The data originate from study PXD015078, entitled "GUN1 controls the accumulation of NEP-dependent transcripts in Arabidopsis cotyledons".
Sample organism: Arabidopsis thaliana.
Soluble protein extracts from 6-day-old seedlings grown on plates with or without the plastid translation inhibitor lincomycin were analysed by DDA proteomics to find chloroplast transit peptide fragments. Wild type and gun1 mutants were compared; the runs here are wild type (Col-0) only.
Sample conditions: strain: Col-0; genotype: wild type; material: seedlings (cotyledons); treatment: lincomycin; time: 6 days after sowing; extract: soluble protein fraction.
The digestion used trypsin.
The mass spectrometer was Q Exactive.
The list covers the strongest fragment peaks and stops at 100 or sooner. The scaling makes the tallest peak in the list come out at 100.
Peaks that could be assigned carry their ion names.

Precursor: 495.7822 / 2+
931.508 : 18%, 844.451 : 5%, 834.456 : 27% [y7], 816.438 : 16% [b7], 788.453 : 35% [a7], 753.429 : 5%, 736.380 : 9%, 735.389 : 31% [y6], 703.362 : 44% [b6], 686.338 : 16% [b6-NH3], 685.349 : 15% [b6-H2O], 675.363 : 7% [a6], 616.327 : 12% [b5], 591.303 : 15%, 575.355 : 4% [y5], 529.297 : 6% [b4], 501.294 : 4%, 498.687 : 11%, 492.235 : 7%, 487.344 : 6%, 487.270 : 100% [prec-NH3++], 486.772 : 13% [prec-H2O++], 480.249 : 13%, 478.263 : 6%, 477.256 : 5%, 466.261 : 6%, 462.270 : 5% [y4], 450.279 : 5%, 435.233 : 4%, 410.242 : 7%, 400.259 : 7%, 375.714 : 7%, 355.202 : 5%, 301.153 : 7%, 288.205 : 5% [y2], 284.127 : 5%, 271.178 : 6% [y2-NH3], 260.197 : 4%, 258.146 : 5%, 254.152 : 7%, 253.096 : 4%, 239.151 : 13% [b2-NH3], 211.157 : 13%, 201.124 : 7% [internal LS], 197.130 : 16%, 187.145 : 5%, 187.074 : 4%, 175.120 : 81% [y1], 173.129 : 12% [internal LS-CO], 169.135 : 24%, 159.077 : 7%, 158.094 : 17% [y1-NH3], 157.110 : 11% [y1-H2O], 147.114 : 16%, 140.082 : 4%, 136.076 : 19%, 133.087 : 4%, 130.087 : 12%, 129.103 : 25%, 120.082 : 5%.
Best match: RVC(+57.02)LSSIR
P(correct): 0.99
PTMs: carbamidomethylation on C3
Calculated mass: 989.5440 Da
Intensity explained: 59%
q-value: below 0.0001
Measured neutral mass: 989.550 Da